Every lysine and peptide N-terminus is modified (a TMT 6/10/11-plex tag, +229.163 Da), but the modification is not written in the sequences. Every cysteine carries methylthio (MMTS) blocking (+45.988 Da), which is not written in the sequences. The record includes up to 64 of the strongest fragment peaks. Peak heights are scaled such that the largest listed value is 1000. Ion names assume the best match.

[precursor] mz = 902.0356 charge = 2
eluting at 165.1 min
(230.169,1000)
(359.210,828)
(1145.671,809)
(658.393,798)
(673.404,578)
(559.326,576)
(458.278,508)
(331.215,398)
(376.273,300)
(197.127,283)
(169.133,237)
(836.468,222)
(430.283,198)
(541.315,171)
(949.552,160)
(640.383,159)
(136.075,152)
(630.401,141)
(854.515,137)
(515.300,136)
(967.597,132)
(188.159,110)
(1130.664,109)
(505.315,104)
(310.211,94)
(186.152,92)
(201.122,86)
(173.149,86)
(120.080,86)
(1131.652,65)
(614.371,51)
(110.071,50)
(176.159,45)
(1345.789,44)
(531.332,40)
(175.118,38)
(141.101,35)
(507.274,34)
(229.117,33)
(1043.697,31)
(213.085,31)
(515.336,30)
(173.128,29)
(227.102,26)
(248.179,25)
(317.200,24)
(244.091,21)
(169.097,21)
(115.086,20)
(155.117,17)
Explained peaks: y1 at 376.27, y2 at 505.32, y4 at 673.40, y5 at 836.47, y6 at 949.55, y8 at 1145.67, y10 at 1345.79, b1 at 359.21, b2 at 458.28, b3 at 559.33, b4 at 658.39, b6 at 854.52, b7 at 967.60, b8 at 1130.66, b3-H2O at 541.32, b4-H2O at 640.38, a1 at 331.22, a2 at 430.28, a3 at 531.33, a4 at 630.40, internal PA-CO at 141.10, internal PA at 169.10, internal VP-CO at 169.13, internal VT-CO at 173.13, internal VP at 197.13, internal VT at 201.12, internal PVL at 310.21, imm. Y at 136.08, whole tag at 230.17
Assignment: EVTVPVLYPAEK
Probability: 0.99
Close rivals: -
Precursor mass error: -1.6 ppm; Bond coverage: 9 of 11; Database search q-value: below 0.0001; Source protein: Cell surface glycoprotein MUC18 (Mcam, Q9EPF2); Position in protein: 242-253; Organism: Rattus norvegicus; Order not shown by the fragments: P5-V6, P9-A10

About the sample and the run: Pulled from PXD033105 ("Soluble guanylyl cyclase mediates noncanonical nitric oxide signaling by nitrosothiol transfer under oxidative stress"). The study covers Mus musculus and Rattus norvegicus. Enzyme used for proteolysis: trypsin. Spectra were acquired on Q Exactive HF.